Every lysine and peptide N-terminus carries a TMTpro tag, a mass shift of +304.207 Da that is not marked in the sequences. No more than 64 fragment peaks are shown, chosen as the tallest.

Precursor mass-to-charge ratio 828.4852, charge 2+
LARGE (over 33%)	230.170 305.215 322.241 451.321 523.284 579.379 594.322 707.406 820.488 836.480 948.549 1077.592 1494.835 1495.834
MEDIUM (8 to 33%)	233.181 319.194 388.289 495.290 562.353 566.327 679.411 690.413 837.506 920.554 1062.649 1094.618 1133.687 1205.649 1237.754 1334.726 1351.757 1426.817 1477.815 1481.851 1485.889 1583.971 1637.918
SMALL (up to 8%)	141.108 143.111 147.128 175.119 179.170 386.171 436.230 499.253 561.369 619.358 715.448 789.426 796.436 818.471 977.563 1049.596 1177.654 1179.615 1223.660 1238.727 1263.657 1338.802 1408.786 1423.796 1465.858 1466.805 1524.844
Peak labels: tag ion 305.215; internal-QEQ 386.171; y1 451.321; a1 495.290; internal-LQEQ 499.253; b1 523.284; y2-H2O 561.369; y2-NH3 562.353; a2 566.327; y2 579.379; b2 594.322; a3 679.411; y3-H2O 690.413; b3 707.406; y4-H2O 818.471; b4 820.488; y4 836.480; a5 920.554; b5 948.549; a6 1049.596; y6 1062.649; b6 1077.592; y7 1133.687; a7 1177.654; b7 1205.649
Best candidate: W(diox)ALLQEQK [90%]
Modified residues: dioxidation on W1; Chemical formula: C63[13C]14H124N14[15N]4O21; Monoisotopic mass: 1654.9540 Da; Mass error: +1.1 ppm; Intensity explained: 58%; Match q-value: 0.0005; From protein: Keratin, type II cytoskeletal 7 (Krt7, Q9DCV7); Protein positions: 117-124; Taxon: Mus musculus; Neutral mass: 1654.956 Da

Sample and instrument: The sample comes from Mus musculus. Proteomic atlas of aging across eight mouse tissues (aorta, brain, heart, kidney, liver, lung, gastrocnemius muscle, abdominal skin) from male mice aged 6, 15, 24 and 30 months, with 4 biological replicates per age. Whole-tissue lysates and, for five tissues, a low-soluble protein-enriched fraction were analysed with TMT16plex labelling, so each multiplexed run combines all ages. The sample was digested using trypsin. Spectra were acquired on Orbitrap Fusion Lumos.